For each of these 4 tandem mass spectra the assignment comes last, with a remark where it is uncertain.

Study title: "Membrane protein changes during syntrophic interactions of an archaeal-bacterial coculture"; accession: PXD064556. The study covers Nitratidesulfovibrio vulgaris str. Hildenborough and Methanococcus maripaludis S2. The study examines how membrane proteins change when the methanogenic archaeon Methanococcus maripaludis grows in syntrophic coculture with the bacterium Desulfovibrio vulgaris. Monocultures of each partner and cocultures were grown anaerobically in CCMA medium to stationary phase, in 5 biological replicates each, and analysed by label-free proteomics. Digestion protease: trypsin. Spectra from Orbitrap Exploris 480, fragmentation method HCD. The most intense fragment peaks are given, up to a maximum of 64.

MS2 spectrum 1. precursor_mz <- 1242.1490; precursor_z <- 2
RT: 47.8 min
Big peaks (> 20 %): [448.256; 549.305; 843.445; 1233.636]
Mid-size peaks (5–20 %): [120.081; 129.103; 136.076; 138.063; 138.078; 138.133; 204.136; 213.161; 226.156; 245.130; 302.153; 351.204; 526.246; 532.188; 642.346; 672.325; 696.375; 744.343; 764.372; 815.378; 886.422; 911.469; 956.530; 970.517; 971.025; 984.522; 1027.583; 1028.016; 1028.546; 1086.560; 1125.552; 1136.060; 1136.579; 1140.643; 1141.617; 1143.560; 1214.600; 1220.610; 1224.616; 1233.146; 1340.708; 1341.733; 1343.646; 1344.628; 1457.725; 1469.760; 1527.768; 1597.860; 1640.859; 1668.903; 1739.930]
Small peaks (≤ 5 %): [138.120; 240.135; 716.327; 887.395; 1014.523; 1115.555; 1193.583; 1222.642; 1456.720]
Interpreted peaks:
mz,ion
120.081,imm. F
129.103,y1-H2O
204.136,y2
213.161,b2
245.130,int. PF
302.153,int. PFG
351.204,y3
448.256,y4
526.246,b5-H2O
549.305,y5
672.325,b13^2
696.375,y6
744.343,b7
764.372,b15^2
815.378,b8
843.445,y7
886.422,b9
956.530,y8
970.517,y18^2
971.025,y18^2 13C
1014.523,b10
1028.016,y19^2
1115.555,a11
1125.552,b11-H2O
1136.060,y21^2
1140.643,y10
1143.560,b11
1214.600,b12
1233.146,prec-H2O^2
1233.636,prec-NH3^2
1340.708,y12
1343.646,b13
1456.720,b14
1457.725,b14 13C
1469.760,y13
1527.768,b15
1597.860,y14
1640.859,b16
1668.903,y15
1739.930,y16
Top candidate: VLTDDAEAAKEAEIAIFFTPFGK (about even, 50%); or VITDDAEAAKEAEIAIFFTPFGK (about even, 50%)

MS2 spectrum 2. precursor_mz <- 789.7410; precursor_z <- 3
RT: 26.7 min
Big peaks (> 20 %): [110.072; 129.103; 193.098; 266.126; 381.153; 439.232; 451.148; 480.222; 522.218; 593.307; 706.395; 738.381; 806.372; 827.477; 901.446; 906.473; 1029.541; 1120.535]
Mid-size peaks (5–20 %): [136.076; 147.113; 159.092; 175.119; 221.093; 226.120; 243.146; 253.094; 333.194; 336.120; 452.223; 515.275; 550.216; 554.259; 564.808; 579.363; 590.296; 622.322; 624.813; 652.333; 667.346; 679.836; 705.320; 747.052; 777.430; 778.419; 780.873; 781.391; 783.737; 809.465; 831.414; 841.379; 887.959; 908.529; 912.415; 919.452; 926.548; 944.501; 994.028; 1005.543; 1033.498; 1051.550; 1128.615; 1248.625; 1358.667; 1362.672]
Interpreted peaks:
mz,ion
110.072,imm. H
129.103,y1-H2O
147.113,y1
159.092,imm. W
243.146,int. NK
253.094,int. HD
266.126,b3
333.194,y2
381.153,b4
480.222,b5
590.296,y4
593.307,b6
624.813,y10^2
705.320,y5
706.395,b7
747.052,y19^3
777.430,b8
783.737,prec-H2O^3
806.372,y6
831.414,y14^2
887.959,y15^2
901.446,y7-H2O
906.473,b9
919.452,y7
944.501,y16^2
994.028,y17^2
1005.543,b10
1033.498,y8
1051.550,y18^2
1120.535,y9
1248.625,y10
1362.672,y11
Top candidate: AGHDVILAEVNKSNLTDEQWK (almost certain, 99%)
Molecular formula: C103H163N29O35; Calculated mass: 2366.1866 Da

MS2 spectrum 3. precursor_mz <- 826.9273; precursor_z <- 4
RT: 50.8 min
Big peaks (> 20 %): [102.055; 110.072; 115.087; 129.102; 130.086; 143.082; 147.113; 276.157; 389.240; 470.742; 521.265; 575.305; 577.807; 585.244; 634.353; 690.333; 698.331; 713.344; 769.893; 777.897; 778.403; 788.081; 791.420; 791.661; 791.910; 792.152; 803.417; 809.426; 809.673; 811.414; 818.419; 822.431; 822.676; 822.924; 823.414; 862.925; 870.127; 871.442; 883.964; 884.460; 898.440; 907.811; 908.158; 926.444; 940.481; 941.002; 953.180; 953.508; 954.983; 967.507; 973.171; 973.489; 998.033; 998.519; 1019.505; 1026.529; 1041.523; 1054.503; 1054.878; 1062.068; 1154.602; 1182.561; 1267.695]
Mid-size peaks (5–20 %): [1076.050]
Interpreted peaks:
mz,ion
102.055,imm. E
110.072,imm. H
115.087,a2
129.102,y1-H2O
130.086,y1-NH3
143.082,b2
147.113,y1
276.157,y2
389.240,y3
470.742,y8^2
521.265,y9^2
575.305,y5
577.807,y10^2
585.244,b6
634.353,y11^2
690.333,y6
698.331,b7
713.344,b13^2
769.893,b14^2
803.417,y7
811.414,b8
822.431,prec-H2O^4
822.676,prec-NH3^4
822.924,prec-NH3^4 13C
862.925,b16^2
883.964,y16^2
884.460,y16^2 13C
898.440,b17^2
926.444,b9
940.481,y8
953.180,y25^3
953.508,y25^3 13C
954.983,b18^2
998.033,y18^2
1019.505,b19^2
1041.523,y9
1054.503,b10
1054.878,y28^3
1062.068,y19^2
1076.050,b20^2
1154.602,y10
1182.561,b11
1267.695,y11
Top candidate: AASSMHLLDQQKDLDAALEILTHLDGELEK (almost certain, 99%)
Molecular formula: C142H234N38O50S; Calculated mass: 3303.6657 Da

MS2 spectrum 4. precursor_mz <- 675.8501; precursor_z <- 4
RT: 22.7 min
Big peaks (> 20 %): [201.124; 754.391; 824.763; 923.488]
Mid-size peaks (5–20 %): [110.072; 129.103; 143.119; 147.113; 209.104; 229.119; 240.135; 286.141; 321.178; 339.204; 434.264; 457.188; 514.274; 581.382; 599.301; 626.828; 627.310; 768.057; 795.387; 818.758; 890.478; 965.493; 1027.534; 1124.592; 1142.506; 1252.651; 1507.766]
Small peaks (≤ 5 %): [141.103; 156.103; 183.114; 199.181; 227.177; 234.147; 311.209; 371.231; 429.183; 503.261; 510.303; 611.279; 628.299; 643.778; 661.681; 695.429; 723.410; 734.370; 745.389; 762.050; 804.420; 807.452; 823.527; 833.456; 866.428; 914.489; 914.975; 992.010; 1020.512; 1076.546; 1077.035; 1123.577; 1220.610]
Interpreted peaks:
mz,ion
110.072,imm. H
129.103,y1-H2O
147.113,y1
201.124,a2
229.119,b2
234.147,y2
240.135,int. PAA
286.141,b3
321.178,y3
339.204,int. PAAV
434.264,y4
457.188,int. TSMH
503.261,y14^3
514.274,y9^2
626.828,y11^2
661.681,y19^3
734.370,y21^3
745.389,y14-H2O^2
754.391,y14^2
768.057,y22^3
824.763,y24^3
833.456,y7
890.478,y8
914.489,y18-H2O^2
914.975,y18-NH3^2
923.488,y18^2
992.010,y19^2
1027.534,y9
1252.651,y11
1507.766,y14
Top candidate: DIGITSMHPAAVPGTPQHGHYVISSK (almost certain, 99%)
Molecular formula: C119H186N34O36S; Calculated mass: 2699.3490 Da